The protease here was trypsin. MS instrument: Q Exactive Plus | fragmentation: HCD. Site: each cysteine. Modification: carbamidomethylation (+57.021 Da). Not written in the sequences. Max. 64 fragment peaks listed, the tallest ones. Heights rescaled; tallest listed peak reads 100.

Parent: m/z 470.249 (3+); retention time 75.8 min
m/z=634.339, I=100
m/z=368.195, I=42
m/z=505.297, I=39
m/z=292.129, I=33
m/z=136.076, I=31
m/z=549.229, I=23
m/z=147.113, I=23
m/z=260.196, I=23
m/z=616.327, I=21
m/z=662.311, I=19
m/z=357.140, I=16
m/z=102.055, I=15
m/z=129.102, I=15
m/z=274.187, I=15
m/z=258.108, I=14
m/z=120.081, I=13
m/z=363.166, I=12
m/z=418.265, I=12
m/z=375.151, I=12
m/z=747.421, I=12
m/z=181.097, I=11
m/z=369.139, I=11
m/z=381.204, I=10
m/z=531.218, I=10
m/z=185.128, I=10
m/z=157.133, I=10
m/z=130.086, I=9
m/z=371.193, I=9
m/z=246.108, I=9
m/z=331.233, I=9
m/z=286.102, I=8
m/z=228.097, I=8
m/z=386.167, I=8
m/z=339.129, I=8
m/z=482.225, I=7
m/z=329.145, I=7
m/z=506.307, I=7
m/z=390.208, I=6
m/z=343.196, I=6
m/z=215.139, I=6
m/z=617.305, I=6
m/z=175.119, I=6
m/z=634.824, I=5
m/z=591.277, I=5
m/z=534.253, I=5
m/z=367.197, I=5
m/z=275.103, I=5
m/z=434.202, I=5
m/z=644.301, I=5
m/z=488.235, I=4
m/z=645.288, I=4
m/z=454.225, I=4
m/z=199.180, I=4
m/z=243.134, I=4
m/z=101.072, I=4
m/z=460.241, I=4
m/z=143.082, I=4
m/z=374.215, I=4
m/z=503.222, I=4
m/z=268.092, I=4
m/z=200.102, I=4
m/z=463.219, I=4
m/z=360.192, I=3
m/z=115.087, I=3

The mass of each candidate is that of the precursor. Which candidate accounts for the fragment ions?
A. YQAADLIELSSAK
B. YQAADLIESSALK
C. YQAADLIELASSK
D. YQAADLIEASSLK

Answer: B, YQAADLIESSALK.

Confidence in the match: 99%
Marked peaks: 147.113 y1+ +K; 260.196 y2+ +L; 331.233 y3+ +A; 418.265 y4+ +S; 505.297 y5+ +S; 634.339 y6+ +E; 747.421 y7+ +I; 374.215 y7++; 292.129 b2+ +YQ; 363.166 b3+ +A; 434.202 b4+ +A; 549.229 b5+ +D; 662.311 b6+ +L; 129.102 y1-H2O+; 130.086 y1-NH3+; 616.327 y6-H2O+; 275.103 b2-NH3+; 531.218 b5-H2O+; 644.301 b6-H2O+; 645.288 b6-NH3+; 115.087 int AA-CO; 143.082 int AA; 157.133 int AL-CO; 185.128 int AL; 200.102 int QA; 215.139 int IE-CO; 228.097 int SSA-H2O; 243.134 int IE; 246.108 int SSA; 258.108 int AAD; 371.193 int AADL; 375.151 int ESSA; 386.167 int QAAD; 101.072 Q immonium; 102.055 E immonium; 136.076 Y immonium